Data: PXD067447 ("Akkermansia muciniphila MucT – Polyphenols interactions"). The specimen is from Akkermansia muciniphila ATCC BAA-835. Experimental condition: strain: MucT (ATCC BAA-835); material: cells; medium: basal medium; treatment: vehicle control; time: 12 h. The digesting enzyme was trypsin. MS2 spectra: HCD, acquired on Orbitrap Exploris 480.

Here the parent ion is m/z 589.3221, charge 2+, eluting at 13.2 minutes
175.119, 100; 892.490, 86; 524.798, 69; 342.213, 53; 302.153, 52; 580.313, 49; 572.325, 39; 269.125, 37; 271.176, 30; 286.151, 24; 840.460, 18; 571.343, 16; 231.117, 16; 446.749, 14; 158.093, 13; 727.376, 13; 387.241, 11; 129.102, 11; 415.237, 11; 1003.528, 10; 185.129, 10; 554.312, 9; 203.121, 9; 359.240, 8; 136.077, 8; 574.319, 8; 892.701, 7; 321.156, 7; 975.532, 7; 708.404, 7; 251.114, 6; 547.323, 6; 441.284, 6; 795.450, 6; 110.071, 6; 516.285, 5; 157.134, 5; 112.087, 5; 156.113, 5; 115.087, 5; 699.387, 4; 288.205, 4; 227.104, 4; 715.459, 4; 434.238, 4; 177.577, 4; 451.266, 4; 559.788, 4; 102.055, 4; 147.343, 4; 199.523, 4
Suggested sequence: ERPSSAVLYR
Posterior probability: 0.99
Other possibilities: n/a
Chemical formula: C51H84N16O16
Calculated mass: 1176.6251 Da
Intensity explained: 57%
Bonds covered: 6 of 9
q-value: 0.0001
From protein: Lipoate-protein ligase A-like protein (Amuc_1526, B2ULG0)
Species: Akkermansia muciniphila
Observed mass: 1176.630 Da
Peak labels:
| m/z | ion |
|---|---|
| 175.119 | y1+ +R |
| 451.266 | y3+ +LY |
| 708.404 | y6+ +SAV |
| 892.490 | y8+ +PS |
| 446.749 | y8++ |
| 524.798 | y9++ +R |
| 286.151 | b2+ +ER |
| 727.376 | b7+ |
| 840.460 | b8+ +L |
| 1003.528 | b9+ +Y |
| 158.093 | y1-NH3+ |
| 321.156 | y2-NH3+ |
| 434.238 | y3-NH3+ |
| 516.285 | y9-NH3++ |
| 269.125 | b2-NH3+ |
| 102.055 | a1+ |
| 975.532 | a9+ |
| 580.313 | parent-H2O++ |
| 112.087 | immonium R-NH3 |
| 136.077 | immonium Y |